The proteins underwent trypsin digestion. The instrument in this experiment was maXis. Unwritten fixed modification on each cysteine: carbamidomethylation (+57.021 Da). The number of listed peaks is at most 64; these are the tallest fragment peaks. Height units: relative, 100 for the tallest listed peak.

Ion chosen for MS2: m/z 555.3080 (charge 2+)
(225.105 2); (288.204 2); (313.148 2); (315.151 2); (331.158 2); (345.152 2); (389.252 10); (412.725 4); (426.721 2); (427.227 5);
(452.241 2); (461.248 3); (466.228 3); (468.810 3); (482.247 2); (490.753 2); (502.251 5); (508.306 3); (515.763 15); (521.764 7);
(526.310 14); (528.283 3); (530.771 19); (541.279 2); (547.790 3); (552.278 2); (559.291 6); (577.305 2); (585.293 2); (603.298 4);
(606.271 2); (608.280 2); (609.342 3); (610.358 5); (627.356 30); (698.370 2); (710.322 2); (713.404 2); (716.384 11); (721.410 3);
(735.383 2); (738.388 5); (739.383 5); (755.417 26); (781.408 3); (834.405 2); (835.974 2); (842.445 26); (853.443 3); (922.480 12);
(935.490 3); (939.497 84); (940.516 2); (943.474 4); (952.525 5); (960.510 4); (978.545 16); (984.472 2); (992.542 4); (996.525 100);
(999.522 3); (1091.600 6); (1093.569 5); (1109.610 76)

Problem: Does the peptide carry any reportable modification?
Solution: No, nothing to report.

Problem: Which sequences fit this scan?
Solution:
- IGPSQTHTIR: secure, 99%

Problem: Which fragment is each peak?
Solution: 288.204 is y2 | 313.148 is int. PSQ | 389.252 is y3 | 412.725 is y7-H2O++ | 461.248 is y8-H2O++ | 466.228 is b5-NH3 | 508.306 is y4-H2O | 526.310 is y4 | 609.342 is y5-H2O | 627.356 is y5 | 738.388 is y6-NH3 | 755.417 is y6 | 842.445 is y7 | 922.480 is y8-NH3 | 935.490 is b9 | 939.497 is y8 | 996.525 is y9 | 1109.610 is precursor

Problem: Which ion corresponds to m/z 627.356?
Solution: m/z 627.356 is assigned as y5, that is, the last 5 residues (THTIR), charge 1+.

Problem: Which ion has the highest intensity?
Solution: m/z 996.525 corresponds to y9, i.e. the last 9 residues (GPSQTHTIR), charge 1+.